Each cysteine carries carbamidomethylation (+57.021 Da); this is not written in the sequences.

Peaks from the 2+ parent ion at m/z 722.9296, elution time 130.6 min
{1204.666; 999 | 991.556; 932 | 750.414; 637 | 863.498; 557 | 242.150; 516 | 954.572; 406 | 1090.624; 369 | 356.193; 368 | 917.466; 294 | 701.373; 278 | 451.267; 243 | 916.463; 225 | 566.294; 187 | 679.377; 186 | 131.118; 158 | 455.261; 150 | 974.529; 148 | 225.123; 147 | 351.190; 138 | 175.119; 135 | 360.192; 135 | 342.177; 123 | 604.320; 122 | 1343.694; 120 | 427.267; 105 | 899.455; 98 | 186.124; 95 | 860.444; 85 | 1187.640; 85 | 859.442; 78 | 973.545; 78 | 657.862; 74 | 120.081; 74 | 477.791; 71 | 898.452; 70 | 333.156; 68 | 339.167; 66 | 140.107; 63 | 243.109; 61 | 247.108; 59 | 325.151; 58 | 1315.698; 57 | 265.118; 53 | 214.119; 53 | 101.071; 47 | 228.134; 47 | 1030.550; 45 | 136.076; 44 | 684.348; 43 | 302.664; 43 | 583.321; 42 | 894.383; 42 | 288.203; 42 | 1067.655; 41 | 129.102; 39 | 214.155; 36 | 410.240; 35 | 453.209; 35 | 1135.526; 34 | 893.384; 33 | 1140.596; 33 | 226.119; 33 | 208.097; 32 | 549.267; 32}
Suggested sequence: YTIIPLNK[Propionyl]ISAR
Estimated probability: 0.35
Alternatives: something else [0.65]
Measured neutral mass: 1443.845 Da
Peak identities: 136.076 -> Y immonium; 175.119 -> y1; 247.108 -> b2-H2O; 265.118 -> b2; 360.192 -> b3-H2O; 477.791 -> y8^2; 954.572 -> y8; 1067.655 -> y9

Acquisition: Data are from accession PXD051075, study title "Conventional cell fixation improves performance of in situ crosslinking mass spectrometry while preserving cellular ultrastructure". Organisms in this study: Escherichia coli and Homo sapiens. Conditions of this sample: strain: A549; material: cells; treatment: 4% formaldehyde fixation; dose: 1 mM labeling reagent; time: 30 min labeling; medium: Ham's F-12K with 10% FBS. Proteins were cut into peptides with trypsin. Setup: Orbitrap Eclipse, HCD.